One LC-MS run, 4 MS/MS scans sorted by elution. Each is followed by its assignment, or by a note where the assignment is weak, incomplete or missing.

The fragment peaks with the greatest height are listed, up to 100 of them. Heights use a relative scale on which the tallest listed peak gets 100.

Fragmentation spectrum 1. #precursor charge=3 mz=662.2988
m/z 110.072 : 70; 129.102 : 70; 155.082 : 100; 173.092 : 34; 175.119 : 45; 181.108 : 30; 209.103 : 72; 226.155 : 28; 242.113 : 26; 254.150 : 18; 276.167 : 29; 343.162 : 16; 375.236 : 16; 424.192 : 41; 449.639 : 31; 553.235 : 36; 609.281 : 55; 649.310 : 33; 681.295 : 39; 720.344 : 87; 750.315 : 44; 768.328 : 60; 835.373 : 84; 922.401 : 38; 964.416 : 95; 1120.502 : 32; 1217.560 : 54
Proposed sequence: unknown
Precursor neutral mass: 1983.875 Da

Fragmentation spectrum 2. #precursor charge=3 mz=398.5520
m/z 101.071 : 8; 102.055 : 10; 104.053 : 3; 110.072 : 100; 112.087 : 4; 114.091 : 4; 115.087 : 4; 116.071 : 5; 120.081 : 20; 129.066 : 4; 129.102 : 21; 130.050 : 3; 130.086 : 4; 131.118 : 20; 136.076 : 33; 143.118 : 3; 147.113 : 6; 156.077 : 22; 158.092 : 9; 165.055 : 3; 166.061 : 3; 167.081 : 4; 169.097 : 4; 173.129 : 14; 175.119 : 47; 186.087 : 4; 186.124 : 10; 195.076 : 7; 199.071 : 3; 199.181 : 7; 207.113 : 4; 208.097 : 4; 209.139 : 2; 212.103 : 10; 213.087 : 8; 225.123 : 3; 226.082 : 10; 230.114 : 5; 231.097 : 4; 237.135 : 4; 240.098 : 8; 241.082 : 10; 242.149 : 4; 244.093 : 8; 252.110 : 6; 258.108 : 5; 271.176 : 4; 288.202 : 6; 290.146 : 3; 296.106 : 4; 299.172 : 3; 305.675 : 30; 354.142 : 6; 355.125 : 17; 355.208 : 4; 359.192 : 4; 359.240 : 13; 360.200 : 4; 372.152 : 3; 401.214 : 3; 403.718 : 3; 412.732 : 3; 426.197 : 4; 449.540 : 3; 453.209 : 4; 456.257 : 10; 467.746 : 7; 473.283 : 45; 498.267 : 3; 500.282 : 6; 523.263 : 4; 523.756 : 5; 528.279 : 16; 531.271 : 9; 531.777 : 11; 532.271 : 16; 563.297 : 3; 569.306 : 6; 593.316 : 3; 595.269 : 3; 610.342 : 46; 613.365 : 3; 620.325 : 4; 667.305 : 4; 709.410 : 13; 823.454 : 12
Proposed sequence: IQENVHNAIR (0.99)
Calculated monoisotopic mass: 1192.6313 Da
From protein: Inter-alpha-trypsin inhibitor heavy chain H3 (ITIH3, F7AE68)
Precursor neutral mass: 1192.634 Da
Marked peaks:
| m/z | ion |
|---|---|
| 110.072 | immonium H |
| 175.119 | y1 |
| 610.342 | y5 |
| 473.283 | y4 |
| 305.675 | y5++ |
| 532.271 | y9-NH3++ |
| 359.240 | y3 |
| 709.410 | y6 |
| 823.454 | y7 |
| 531.777 | y9-H2O++ |
| 226.082 | internal EN-H2O |
| 456.257 | y4-NH3 |
| 102.055 | immonium E |
| 158.092 | y1-NH3 |
| 101.071 | immonium Q |
| 244.093 | internal EN |
| 240.098 | internal QE-H2O |
| 467.746 | y8-H2O++ |
| 252.110 | internal HN |
| 288.202 | y2 |
| 354.142 | internal QEN-H2O |
| 230.114 | internal QE-CO |
| 258.108 | internal QE |
| 112.087 | immonium R-NH3 |
| 355.208 | y6++ |
| 186.087 | internal NA |
| 271.176 | y2-NH3 |
| 242.149 | b2 |
| 237.135 | internal VH |
| 372.152 | internal QEN |
| 403.718 | y7-NH3++ |
| 299.172 | internal NAI |
| 593.316 | y5-NH3 |
| 225.123 | b2-NH3 |
| 209.139 | internal VH-CO |

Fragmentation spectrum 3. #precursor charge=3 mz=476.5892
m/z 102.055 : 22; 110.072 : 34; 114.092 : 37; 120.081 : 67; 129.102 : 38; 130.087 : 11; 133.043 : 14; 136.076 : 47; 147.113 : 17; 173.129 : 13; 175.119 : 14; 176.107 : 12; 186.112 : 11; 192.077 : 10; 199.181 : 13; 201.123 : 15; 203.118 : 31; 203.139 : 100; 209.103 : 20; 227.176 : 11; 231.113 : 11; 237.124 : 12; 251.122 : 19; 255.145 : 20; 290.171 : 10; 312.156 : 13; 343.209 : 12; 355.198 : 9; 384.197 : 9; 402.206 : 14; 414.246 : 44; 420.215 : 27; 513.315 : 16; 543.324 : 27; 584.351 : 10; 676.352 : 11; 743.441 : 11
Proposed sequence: ILAGSADSEAVAAPR (0.90)
Calculated monoisotopic mass: 1426.7416 Da
From protein: Proprotein convertase subtilisin/kexin type 1 inhibitor (PCSK1N, A0A3Q2HJY4)
Precursor neutral mass: 1426.746 Da
Marked peaks:
| m/z | ion |
|---|---|
| 414.246 | y4 |
| 102.055 | immonium E |
| 255.145 | y2-NH3 |
| 513.315 | y5 |
| 175.119 | y1 |
| 199.181 | a2 |
| 343.209 | y3 |
| 227.176 | b2 |
| 584.351 | y6 |

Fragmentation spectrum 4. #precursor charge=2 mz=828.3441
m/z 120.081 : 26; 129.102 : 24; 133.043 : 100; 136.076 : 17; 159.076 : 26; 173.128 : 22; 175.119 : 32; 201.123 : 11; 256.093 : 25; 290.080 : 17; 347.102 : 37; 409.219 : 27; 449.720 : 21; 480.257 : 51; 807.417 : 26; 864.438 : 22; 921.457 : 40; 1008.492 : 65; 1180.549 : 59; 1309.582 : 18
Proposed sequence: DAC(cam)EGDSGGPMVASFR (0.99)
Calculated monoisotopic mass: 1654.6716 Da
From protein: Vitamin K-dependent protein C (PROC, Q28380)
Precursor neutral mass: 1654.674 Da
Marked peaks:
| m/z | ion |
|---|---|
| 133.043 | immonium C(cam) |
| 1008.492 | y10 |
| 1180.549 | y12 |
| 480.257 | y4 |
| 921.457 | y9 |
| 347.102 | b3 |
| 175.119 | y1 |
| 409.219 | y3 |
| 159.076 | a2 |
| 120.081 | immonium F |
| 807.417 | y7 |
| 864.438 | y8 |
| 1309.582 | y13 |
| 290.080 | internal C(cam)E |

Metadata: Taxonomy: Equus caballus. Experimental condition: material: synovial fluid; extract: ProteoMiner depleted. Protease: trypsin. Acquisition was done on Q Exactive.